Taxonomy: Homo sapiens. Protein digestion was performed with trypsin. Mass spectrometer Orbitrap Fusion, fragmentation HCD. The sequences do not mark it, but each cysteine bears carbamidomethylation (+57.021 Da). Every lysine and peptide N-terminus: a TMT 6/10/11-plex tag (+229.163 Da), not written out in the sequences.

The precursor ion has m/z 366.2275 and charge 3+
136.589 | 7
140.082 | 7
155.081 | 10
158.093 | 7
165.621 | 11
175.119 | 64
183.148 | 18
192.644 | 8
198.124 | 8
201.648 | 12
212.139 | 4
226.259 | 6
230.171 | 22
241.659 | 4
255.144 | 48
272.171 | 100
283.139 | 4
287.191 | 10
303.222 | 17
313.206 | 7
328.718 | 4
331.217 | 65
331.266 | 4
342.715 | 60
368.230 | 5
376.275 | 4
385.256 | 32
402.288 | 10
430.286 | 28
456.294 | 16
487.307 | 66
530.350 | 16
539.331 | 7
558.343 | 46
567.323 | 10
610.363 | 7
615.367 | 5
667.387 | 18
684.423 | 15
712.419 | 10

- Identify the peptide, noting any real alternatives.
  TVGAT[-18.0106]ALPR (confidence 0.90)

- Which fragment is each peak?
  y1 (175.119), y2 (272.171), y2++ (136.589), y3 (385.256), y4 (456.294), y5 (539.331), y6 (610.363), y7 (667.387), b1 (331.217), b2 (430.286), b3 (487.307), b4 (558.343), b6 (712.419), y1-NH3 (158.093), y2-NH3 (255.144), y3-NH3 (368.230), a1 (303.222), a2 (402.288), a4 (530.350), a6 (684.423), internal AT[-18.0106] (155.081), internal GAT[-18.0106]A (283.139), whole tag (230.171)

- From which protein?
  T-complex protein 1 subunit theta (CCT8, P50990), residues 327 to 335.

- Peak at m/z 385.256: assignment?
  m/z: 385.256 | Ion: y3 | Description: the last 3 residues (LPR), charge 1+